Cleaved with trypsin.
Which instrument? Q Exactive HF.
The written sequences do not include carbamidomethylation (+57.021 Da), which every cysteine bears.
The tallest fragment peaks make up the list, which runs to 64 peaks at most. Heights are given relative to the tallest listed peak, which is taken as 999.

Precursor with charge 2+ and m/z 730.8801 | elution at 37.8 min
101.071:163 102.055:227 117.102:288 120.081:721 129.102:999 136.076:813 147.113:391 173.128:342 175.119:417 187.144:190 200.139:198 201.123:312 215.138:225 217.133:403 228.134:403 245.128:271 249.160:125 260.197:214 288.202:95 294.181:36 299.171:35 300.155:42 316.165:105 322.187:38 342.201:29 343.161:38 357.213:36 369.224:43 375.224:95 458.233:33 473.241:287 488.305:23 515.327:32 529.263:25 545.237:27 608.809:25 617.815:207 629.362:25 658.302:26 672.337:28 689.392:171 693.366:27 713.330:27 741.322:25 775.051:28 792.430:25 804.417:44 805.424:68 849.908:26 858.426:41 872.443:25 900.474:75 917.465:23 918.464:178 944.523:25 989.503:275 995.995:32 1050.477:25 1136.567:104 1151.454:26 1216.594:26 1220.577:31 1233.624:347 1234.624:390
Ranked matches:
1. VQPFANDSSNLIR	99%
Mods: none | Monoisotopic mass: 1459.7419 Da | Error: +2.5 ppm | Precursor neutral mass: 1459.746 Da | Residues whose order the peaks leave open: V1-Q2, N10-L11
Fragment annotation:
* 101.071 = imm Q
* 120.081 = imm F
* 175.119 = y1
* 200.139 = a2
* 228.134 = b2
* 288.202 = y2
* 316.165 = int. PFA
* 515.327 = y4
* 545.237 = int. PFAND
* 672.337 = y12-H2O^2
* 689.392 = y6
* 804.417 = y7
* 918.464 = y8
* 989.503 = y9
* 1136.567 = y10
* 1216.594 = y11-NH3
* 1233.624 = y11
* 1234.624 = y11 iso1